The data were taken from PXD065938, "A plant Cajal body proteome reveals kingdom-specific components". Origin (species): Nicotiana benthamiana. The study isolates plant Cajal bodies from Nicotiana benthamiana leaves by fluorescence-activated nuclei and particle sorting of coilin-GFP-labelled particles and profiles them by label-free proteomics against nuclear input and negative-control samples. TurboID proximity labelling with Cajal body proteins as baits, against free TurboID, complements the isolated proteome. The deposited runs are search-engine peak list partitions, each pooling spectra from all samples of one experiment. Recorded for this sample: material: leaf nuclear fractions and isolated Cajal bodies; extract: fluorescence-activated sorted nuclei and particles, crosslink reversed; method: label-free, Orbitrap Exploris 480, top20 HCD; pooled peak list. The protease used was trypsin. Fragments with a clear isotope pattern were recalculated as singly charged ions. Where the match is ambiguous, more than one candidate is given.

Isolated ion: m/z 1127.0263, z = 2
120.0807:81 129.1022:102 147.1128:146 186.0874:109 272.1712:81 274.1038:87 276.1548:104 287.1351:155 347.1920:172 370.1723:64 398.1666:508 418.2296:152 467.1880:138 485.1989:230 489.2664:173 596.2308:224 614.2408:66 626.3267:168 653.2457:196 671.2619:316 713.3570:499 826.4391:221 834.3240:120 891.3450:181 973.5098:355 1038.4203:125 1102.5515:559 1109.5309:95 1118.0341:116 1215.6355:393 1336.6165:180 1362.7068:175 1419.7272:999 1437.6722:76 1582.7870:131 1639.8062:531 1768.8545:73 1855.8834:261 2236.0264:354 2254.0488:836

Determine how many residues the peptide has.
Length: 21 residues.

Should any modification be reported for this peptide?
Yes, this peptide has cyclisation to pyroglutamate on the N-terminus.

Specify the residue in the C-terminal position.
Lysine (K)

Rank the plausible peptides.
1. [Gln->pyro-Glu]-QTGQSEGYGFIEFISHAAAEK 0.99

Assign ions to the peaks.
* 120.0807 = imm F
* 129.1022 = y1-H2O
* 147.1128 = y1
* 186.0874 = int(GQ)
* 274.1038 = int(SEG)
* 276.1548 = y2
* 287.1351 = int(TGQ)
* 347.1920 = y3
* 370.1723 = a4
* 398.1666 = b4
* 418.2296 = y4
* 467.1880 = b5-H2O
* 485.1989 = b5
* 489.2664 = y5
* 596.2308 = b6-H2O
* 614.2408 = b6
* 626.3267 = y6
* 653.2457 = b7-H2O
* 671.2619 = b7
* 713.3570 = y7
* 826.4391 = y8
* 834.3240 = b8
* 891.3450 = b9
* 973.5098 = y9
* 1038.4203 = b10
* 1102.5515 = y10
* 1215.6355 = y11
* 1362.7068 = y12
* 1419.7272 = y13
* 1582.7870 = y14
* 1639.8062 = y15
* 1768.8545 = y16
* 1855.8834 = y17